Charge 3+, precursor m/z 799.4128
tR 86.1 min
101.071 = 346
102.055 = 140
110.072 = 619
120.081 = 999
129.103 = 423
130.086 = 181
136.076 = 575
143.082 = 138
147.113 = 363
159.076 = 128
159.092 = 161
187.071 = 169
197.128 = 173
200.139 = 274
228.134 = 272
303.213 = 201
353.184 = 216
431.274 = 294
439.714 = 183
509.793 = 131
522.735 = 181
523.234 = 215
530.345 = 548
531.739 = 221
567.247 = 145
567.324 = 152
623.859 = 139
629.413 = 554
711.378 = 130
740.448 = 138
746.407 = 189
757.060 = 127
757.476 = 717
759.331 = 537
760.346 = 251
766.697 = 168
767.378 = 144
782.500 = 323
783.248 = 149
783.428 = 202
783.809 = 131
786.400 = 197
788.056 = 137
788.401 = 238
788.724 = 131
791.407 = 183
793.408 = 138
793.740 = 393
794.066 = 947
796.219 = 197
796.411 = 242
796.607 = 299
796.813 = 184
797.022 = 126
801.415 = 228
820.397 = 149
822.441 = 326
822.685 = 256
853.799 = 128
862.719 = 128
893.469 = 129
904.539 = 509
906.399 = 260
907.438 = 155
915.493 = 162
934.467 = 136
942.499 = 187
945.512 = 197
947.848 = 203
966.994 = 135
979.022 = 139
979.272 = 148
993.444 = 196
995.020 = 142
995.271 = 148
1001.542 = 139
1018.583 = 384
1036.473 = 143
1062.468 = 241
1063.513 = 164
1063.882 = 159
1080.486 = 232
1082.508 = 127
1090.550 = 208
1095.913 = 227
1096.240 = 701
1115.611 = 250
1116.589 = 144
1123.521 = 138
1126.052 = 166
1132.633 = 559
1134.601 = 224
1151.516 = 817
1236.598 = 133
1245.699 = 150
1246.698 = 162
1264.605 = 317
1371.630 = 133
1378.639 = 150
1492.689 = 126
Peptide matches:
#1 ERLMNDFSSALNNFQVVQRK	99%
PTMs: none | Calculated mass: 2395.2067 Da | Error: +4.1 ppm | Cleavages seen: 14 of 19 | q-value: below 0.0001 | Observed mass: 2395.217 Da | Order taken from the database: E1-D6
Peak identities: y1 (147.11), y2 (303.21), y3 (431.27), y4 (530.35), y5 (629.41), y6 (757.48), y7 (904.54), y8 (1018.58), y8 2+ (509.79), y9 (1132.63), y10 (1245.70), b6 (759.33), b7 (906.40), b8 (993.44), b9 (1080.49), b10 (1151.52), b11 (1264.61), b12 (1378.64), b13 (1492.69), y1-H2O (129.10), y1-NH3 (130.09), y6-NH3 (740.45), y8-NH3 (1001.54), y9-NH3 (1115.61), b9-H2O (1062.47), b9-H2O 2+ (531.74), b10-H2O 2+ (567.25), a1 (102.06), a10 (1123.52), precursor-H2O 3+ (793.41), precursor-NH3 3+ (793.74), SA internal (159.08), LN-CO internal (200.14), LN internal (228.13), immonium Q (101.07), immonium F (120.08), y10 iso1 (1246.70)

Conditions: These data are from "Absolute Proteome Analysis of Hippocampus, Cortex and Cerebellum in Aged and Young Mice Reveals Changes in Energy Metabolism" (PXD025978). This one is from Mus musculus. Sample conditions: strain: C57BL/10J; extract: SDS lysate, MED FASP LysC and trypsin digest. Digestion of the proteins employed trypsin. Instrument: Q Exactive HF, HCD.